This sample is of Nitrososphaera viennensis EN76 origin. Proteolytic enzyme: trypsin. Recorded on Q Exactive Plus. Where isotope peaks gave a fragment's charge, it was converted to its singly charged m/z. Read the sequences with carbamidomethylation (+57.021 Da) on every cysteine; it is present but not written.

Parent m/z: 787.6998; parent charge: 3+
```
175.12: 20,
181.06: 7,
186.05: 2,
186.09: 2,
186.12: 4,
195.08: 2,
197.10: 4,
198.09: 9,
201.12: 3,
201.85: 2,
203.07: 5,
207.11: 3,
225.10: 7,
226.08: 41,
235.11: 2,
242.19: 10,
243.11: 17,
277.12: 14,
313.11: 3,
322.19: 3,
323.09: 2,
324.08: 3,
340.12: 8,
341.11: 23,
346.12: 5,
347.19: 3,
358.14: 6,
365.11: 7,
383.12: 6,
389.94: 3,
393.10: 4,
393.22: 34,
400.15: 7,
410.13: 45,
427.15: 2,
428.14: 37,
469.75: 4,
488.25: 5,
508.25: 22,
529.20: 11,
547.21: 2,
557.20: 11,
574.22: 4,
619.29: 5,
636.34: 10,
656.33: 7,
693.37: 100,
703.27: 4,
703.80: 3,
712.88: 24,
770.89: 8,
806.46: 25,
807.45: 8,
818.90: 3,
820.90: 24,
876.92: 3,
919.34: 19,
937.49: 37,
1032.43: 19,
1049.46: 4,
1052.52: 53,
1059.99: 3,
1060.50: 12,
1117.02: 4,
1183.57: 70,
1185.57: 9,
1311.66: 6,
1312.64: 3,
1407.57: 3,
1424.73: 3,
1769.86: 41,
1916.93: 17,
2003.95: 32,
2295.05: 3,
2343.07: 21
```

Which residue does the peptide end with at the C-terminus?
It is arginine (R).

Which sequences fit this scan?
  QNDSFETDLKMDMLGKDAFR (confidence 0.99)

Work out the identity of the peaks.
y_1 (175.12), internal GK (186.12), internal DS (203.07), internal SF-CO (207.11), b_2-H2O (225.10), b_2-NH3 (226.08), internal SF (235.11), internal LK (242.19), b_2 (243.11), internal FE (277.12), y_2 (322.19), b_3-H2O (340.12), b_3-NH3 (341.11), internal ETD (346.12), y_6²⁺ (347.19), b_3 (358.14), y_3 (393.22), b_4-H2O (427.15), b_4-NH3 (428.14), internal DLKM (488.25), y_4 (508.25), b_5-H2O (574.22), y_5 (636.34), y_11²⁺ (656.33), y_6 (693.37), b_6-H2O (703.27), b_12-H2O²⁺ (703.80), y_12²⁺ (712.88), y_7 (806.46), y_14²⁺ (820.90), y_15-NH3²⁺ (876.92), b_8-H2O (919.34), y_8 (937.49), b_9-H2O (1032.43), y_9 (1052.52), y_18²⁺ (1059.99), y_19²⁺ (1117.02), y_10 (1183.57), y_11 (1311.66), b_12-NH3 (1407.57), y_12 (1424.73), y_15 (1769.86), y_16 (1916.93), y_17 (2003.95)

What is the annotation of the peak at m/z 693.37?
m/z 693.37 is labelled y_6, which refers to the last 6 residues (GKDAFR), charge 1+.

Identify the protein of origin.
Pyridoxal 5'-phosphate synthase subunit PdxT (pdxT, A0A060HQ20), residues 128 to 147.